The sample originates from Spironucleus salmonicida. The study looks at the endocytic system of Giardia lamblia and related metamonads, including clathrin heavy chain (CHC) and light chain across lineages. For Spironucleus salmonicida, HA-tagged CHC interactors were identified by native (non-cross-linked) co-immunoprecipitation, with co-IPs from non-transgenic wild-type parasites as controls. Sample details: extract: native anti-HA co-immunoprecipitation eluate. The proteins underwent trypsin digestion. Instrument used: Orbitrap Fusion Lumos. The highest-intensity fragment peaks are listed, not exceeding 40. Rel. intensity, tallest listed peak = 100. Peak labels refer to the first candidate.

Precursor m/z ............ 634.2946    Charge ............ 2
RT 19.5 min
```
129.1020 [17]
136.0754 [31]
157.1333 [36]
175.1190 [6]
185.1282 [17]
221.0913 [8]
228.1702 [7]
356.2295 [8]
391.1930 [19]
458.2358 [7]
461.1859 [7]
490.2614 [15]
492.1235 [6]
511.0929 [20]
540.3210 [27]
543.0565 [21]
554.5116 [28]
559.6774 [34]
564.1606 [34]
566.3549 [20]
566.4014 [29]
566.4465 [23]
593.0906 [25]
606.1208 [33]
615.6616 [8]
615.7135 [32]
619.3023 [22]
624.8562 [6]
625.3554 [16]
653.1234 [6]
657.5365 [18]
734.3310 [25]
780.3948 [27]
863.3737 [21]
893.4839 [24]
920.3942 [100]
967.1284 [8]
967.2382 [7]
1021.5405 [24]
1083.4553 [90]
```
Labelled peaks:
* 175.1190 = y(1)
* 391.1930 = y(3)
* 490.2614 = y(4)
* 619.3023 = y(5)
* 734.3310 = y(6)
* 863.3737 = y(7)
* 920.3942 = y(8)
* 1083.4553 = y(9)
* 185.1282 = b(2)
* 157.1333 = a(2)
* 221.0913 = internal YG
* 136.0754 = Imm-Y
Ranking:
1. AIYGEDEVSER: 99%
Modifications: none
Elemental formula: C53H82N14O22
Monoisotopic mass: 1266.5728 Da
Explained intensity: 43%
Bond coverage: 8 of 10
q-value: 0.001
Order taken from the database: A1-I2, S9-E10